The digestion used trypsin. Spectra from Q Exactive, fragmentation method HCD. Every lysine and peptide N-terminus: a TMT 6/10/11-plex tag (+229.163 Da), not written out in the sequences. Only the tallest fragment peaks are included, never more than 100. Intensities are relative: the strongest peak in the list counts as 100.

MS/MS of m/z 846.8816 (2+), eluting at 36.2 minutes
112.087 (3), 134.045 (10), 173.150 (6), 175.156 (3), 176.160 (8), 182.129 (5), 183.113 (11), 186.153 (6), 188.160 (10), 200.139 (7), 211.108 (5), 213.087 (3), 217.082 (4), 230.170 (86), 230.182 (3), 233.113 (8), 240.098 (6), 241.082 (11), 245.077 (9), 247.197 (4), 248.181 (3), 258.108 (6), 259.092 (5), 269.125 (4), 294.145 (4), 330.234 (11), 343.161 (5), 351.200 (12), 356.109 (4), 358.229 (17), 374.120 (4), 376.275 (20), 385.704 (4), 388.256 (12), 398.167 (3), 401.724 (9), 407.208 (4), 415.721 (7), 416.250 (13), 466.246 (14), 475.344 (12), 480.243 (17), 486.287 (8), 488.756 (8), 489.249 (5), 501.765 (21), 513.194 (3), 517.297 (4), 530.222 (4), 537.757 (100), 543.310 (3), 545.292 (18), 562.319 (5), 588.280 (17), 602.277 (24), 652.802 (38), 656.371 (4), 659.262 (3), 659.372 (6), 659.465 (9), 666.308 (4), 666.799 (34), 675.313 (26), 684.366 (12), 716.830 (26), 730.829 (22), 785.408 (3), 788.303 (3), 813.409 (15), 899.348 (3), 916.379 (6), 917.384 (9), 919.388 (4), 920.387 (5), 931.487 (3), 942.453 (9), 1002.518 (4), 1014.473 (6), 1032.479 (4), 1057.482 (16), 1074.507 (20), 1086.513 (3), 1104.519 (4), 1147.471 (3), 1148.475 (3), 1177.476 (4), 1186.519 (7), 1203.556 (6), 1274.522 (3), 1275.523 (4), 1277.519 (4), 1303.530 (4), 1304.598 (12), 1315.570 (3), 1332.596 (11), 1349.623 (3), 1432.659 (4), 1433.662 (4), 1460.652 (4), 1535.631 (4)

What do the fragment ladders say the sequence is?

The precursor at m/z 846.8816, charge 2+, has a neutral mass of 1691.749 Da.

y ions, from the C-terminus, starting at water plus a proton (19.018):
y1 134.045: +115.027 = D
y2 233.113: +99.068 = V
y(n) 1148.475: +915.362 = a gap (residues unknown)
y(n) 1277.519: +129.044 = E
The last y ion falls 415.24 short of MH+, which corresponds to W with the terminal +229.16

Starting from a proton (1.007), the b series reads from the N-terminus:
b1 416.250: +415.243 = W with the terminal +229.16
b2 545.292: +129.042 = E
b(n) 1074.507: +529.215 = a gap (residues unknown)
b(n) 1203.556: +129.049 = E
b(n) 1332.596: +129.040 = E
b(n) 1460.652: +128.056 = Q
How far from the last b ion to MH+ minus water? 214.09 = a gap that may be D + V (this step gives no order)

Reading, N- to C-terminus: WE<gap 529.215>EEQVD (unresolved stretches are given as masses).

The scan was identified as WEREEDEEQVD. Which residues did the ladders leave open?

529.215 = REED (calculated 529.213)
Calculated mass 1691.748 Da; observed 1691.749 Da.

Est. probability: 0.99
Peak labels: 112.09 -> immonium R-NH3, 134.05 -> y1, 230.17 -> intact tag, 233.11 -> y2, 343.16 -> y3-H2O, 356.11 -> int(EED-H2O), 374.12 -> int(EED), 388.26 -> a1, 416.25 -> b1, 480.24 -> b5++, 517.30 -> a2, 530.22 -> int(REED), 537.76 -> b6++, 545.29 -> b2, 602.28 -> b7++, 666.80 -> b8++, 684.37 -> b3-NH3, 730.83 -> b9++, 813.41 -> b4-NH3, 942.45 -> b5-NH3, 1057.48 -> b6-NH3, 1074.51 -> b6, 1148.48 -> y9, 1186.52 -> b7-NH3, 1203.56 -> b7, 1277.52 -> y10, 1304.60 -> a8, 1315.57 -> b8-NH3, 1332.60 -> b8, 1432.66 -> a9, 1433.66 -> a9 13C, 1460.65 -> b9